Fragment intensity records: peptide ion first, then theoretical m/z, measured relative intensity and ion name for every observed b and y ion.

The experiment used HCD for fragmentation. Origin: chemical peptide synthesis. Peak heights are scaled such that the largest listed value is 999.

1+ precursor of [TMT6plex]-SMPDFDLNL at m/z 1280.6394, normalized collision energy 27
	Peak: 317.202 / 150 b1
	Peak: 448.243 / 629 b2
	Peak: 545.295 / 20 b3
	Peak: 660.322 / 649 b4
	Peak: 807.391 / 190 b5
	Peak: 833.404 / 260 y7
	Peak: 922.418 / 999 b6
	Peak: 964.444 / 120 y8
	Peak: 1035.502 / 400 b7
	Peak: 1149.545 / 350 b8

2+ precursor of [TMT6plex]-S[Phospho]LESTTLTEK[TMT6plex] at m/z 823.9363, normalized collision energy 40
	Peak: 376.276 / 999 y1
	Peak: 397.169 / 300 b1
	Peak: 505.318 / 370 y2
	Peak: 606.366 / 569 y3
	Peak: 639.295 / 60 b3
	Peak: 719.450 / 260 y4
	Peak: 820.498 / 220 y5
	Peak: 921.545 / 120 y6
	Peak: 1008.577 / 140 y7
	Peak: 1137.620 / 80 y8

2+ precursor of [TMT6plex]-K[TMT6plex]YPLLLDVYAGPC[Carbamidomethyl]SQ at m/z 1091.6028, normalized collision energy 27
	Peak: 147.076 / 70 y1
	Peak: 491.192 / 759 y4
	Peak: 548.213 / 999 y5
	Peak: 587.428 / 210 b1
	Peak: 619.250 / 500 y6
	Peak: 651.415 / 300 b7 2+
	Peak: 700.950 / 400 b8 2+
	Peak: 750.491 / 140 b2
	Peak: 782.314 / 260 y7
	Peak: 782.481 / 430 b9 2+
	Peak: 818.000 / 609 b10 2+
	Peak: 846.510 / 320 b11 2+
	Peak: 881.382 / 130 y8
	Peak: 960.628 / 140 b4
	Peak: 975.052 / 160 b13 2+
	Peak: 1018.568 / 380 b14 2+
	Peak: 1073.712 / 130 b5
	Peak: 1186.796 / 210 b6
	Peak: 1301.823 / 350 b7
	Peak: 1400.892 / 270 b8
	Peak: 1563.955 / 230 b9
	Peak: 1634.992 / 220 b10
	Peak: 1692.014 / 100 b11

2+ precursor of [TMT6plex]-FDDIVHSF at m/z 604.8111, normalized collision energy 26
	Peak: 166.086 / 10 y1
	Peak: 253.118 / 50 y2
	Peak: 390.177 / 220 y3
	Peak: 478.756 / 480 b6 2+
	Peak: 489.246 / 20 y4
	Peak: 492.266 / 30 b2
	Peak: 522.272 / 320 b7 2+
	Peak: 602.330 / 40 y5
	Peak: 607.292 / 250 b3
	Peak: 720.377 / 300 b4
	Peak: 819.445 / 999 b5
	Peak: 956.504 / 50 b6

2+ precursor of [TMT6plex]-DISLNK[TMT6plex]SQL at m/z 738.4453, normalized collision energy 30
	Peak: 345.197 / 689 b1
	Peak: 458.281 / 330 b2
	Peak: 545.313 / 220 b3
	Peak: 565.353 / 410 b6 2+
	Peak: 608.869 / 450 b7 2+
	Peak: 658.397 / 230 b4
	Peak: 672.898 / 999 b8 2+
	Peak: 704.450 / 130 y4
	Peak: 772.440 / 160 b5
	Peak: 818.493 / 270 y5
	Peak: 931.577 / 130 y6
	Peak: 1018.609 / 340 y7
	Peak: 1131.693 / 250 y8

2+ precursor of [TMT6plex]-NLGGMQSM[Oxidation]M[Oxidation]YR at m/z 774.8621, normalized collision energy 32
	Peak: 175.119 / 500 y1
	Peak: 338.182 / 200 y2
	Peak: 344.213 / 999 b1
	Peak: 457.297 / 699 b2
	Peak: 514.319 / 300 b3
	Peak: 571.340 / 300 b4
	Peak: 830.439 / 500 b6
	Peak: 917.471 / 300 b7
	Peak: 1064.507 / 100 b8
	Peak: 1092.427 / 200 y9

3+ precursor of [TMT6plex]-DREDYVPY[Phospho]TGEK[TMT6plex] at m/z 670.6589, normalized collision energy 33
	Peak: 315.674 / 10 b3 2+
	Peak: 345.197 / 10 b1
	Peak: 373.188 / 450 b4 2+
	Peak: 376.276 / 70 y1
	Peak: 454.719 / 390 b5 2+
	Peak: 502.239 / 310 y6 2+
	Peak: 504.253 / 999 b6 2+
	Peak: 552.780 / 30 b7 2+
	Peak: 562.340 / 60 y3
	Peak: 663.387 / 70 y4
	Peak: 674.295 / 20 b8 2+
	Peak: 745.368 / 20 b4
	Peak: 906.417 / 20 y5
	Peak: 908.431 / 40 b5
	Peak: 1003.470 / 340 y6
	Peak: 1007.500 / 60 b6
	Peak: 1102.538 / 10 y7
	Peak: 1265.602 / 10 y8

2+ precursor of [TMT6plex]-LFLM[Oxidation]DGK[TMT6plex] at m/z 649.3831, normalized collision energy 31
	Peak: 343.254 / 430 b1
	Peak: 348.183 / 30 y4 2+
	Peak: 376.276 / 70 y1
	Peak: 433.297 / 999 y2
	Peak: 490.323 / 250 b2
	Peak: 548.324 / 190 y3
	Peak: 603.407 / 240 b3
	Peak: 695.360 / 110 y4
	Peak: 750.442 / 60 b4
	Peak: 808.444 / 130 y5
	Peak: 865.469 / 390 b5
	Peak: 955.512 / 240 y6

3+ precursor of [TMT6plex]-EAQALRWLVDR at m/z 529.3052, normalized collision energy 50
	Peak: 175.119 / 999 y1
	Peak: 290.146 / 90 y2
	Peak: 359.213 / 370 b1
	Peak: 389.214 / 110 y3
	Peak: 430.250 / 400 b2
	Peak: 449.769 / 180 b6 2+
	Peak: 502.298 / 160 y4
	Peak: 542.809 / 30 b7 2+
	Peak: 558.308 / 579 b3
	Peak: 629.346 / 290 b4
	Peak: 688.378 / 130 y5
	Peak: 742.430 / 100 b5